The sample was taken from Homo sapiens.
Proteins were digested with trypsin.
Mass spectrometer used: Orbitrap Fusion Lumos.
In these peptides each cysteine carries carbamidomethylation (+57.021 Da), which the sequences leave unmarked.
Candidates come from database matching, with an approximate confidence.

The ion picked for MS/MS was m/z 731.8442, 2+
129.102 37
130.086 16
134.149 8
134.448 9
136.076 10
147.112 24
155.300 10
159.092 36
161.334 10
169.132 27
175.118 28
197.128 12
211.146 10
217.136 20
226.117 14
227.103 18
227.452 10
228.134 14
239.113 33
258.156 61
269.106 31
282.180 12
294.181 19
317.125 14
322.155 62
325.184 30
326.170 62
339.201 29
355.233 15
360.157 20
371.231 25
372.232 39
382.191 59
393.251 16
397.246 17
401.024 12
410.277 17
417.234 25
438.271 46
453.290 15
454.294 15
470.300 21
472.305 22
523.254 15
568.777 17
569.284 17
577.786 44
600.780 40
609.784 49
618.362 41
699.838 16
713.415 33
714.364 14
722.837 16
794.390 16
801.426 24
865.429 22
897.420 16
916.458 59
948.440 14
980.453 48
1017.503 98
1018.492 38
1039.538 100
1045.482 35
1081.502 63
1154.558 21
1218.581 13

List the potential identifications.
IMHTDAMIIDM[Oxidation]R
Conf.: 99%

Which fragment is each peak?
175.118 y1
217.136 a2
258.156 y2-CH4SO
322.155 y2
382.191 b3
577.786 y10-CH4SO^2+
600.780 y10-H2O^2+
609.784 y10^2+
722.837 prec-H2O^2+
794.390 y6
801.426 y7-CH4SO
865.429 y7
916.458 y8-CH4SO
980.453 y8
1017.503 y9-CH4SO
1081.502 y9
1154.558 y10-CH4SO

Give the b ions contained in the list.
b3.

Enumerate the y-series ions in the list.
y1, y2, y6, y7, y8, y9 and y10.

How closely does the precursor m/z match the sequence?
Since the calculated m/z is 731.8462, the error works out to -2.7 ppm.